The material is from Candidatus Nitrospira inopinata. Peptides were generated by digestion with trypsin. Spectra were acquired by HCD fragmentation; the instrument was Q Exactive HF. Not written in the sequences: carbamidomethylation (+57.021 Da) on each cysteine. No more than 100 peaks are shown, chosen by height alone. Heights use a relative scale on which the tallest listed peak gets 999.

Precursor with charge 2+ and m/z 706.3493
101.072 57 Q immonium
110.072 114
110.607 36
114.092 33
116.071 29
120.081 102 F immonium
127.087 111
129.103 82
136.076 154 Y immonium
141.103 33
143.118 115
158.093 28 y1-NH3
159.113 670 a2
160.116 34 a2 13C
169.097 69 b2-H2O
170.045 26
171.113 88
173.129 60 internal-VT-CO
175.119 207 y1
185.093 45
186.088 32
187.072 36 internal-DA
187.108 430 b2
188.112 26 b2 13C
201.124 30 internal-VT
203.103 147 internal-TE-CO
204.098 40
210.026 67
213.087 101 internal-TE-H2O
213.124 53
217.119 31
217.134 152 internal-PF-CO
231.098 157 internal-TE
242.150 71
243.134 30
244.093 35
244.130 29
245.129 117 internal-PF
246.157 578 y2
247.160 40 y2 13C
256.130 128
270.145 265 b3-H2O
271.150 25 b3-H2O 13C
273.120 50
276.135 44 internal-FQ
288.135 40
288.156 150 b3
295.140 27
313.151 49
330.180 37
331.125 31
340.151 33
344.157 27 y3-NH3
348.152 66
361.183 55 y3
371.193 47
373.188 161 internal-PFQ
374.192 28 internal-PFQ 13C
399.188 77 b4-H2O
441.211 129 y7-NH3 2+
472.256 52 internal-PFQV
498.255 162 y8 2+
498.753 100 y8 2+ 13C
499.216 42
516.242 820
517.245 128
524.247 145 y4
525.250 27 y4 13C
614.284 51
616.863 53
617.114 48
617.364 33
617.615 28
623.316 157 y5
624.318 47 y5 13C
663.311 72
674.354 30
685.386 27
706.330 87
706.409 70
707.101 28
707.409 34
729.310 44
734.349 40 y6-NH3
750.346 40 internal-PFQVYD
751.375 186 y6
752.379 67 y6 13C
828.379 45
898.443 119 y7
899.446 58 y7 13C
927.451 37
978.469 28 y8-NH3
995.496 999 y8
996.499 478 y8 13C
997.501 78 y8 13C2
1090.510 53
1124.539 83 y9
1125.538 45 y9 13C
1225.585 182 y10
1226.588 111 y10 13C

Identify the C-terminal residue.
The residue is arginine (R).

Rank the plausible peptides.
  SVTEPFQVYDAR (firm, 99%)

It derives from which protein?
Putative Outer membrane efflux protein (NITINOP_0713, A0A0S4KR62), residues 127 to 138.